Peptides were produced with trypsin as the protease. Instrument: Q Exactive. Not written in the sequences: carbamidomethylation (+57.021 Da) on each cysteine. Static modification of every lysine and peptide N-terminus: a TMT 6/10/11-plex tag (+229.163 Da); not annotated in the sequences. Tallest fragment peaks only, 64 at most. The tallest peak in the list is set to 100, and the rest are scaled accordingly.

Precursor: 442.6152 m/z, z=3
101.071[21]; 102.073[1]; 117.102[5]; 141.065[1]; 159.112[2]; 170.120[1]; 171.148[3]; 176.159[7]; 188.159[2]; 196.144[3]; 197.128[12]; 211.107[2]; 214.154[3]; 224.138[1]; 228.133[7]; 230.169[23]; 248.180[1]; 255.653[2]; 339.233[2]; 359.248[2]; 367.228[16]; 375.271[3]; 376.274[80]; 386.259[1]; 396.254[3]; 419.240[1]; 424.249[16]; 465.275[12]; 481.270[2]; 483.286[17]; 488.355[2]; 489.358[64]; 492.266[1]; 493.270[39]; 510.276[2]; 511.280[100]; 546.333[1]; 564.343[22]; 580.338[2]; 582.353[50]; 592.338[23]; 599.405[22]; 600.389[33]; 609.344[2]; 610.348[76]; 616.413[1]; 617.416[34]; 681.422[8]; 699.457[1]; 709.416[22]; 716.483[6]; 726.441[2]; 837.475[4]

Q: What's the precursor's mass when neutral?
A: By the relation M = (m/z − 1.00728) × 3, M is 1324.824 Da.

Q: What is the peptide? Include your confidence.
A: HGSVVQLK [0.99]

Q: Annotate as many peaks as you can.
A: y(1) 376.274, y(2) 489.358, y(3) 617.416, y(4) 716.483, b(1) 367.228, b(2) 424.249, b(3) 511.280, b(4) 610.348, b(5) 709.416, b(6) 837.475, b(6)^2 419.240, y(1)-NH3 359.248, y(3)-H2O 599.405, y(3)-NH3 600.389, y(4)-NH3 699.457, b(3)-H2O 493.270, b(4)-H2O 592.338, a(1) 339.233, a(2) 396.254, a(3) 483.286, a(4) 582.353, a(5) 681.422, int. VQ 228.133, immonium Q 101.071, intact tag 230.169, immonium Q 13C 102.073

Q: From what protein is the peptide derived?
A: Tudor domain-containing protein (NEMVEDRAFT_v1g248415, A7T0X8), residues 14 to 21.

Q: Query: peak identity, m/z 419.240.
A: The annotation at m/z 419.240 is b(6)^2, which stands for the first 6 residues (HGSVVQ), charge 2+.

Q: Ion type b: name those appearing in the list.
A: b1, b2, b3, b4, b5 and b6.

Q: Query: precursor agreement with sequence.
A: Calc. m/z 442.6150, error +0.4 ppm.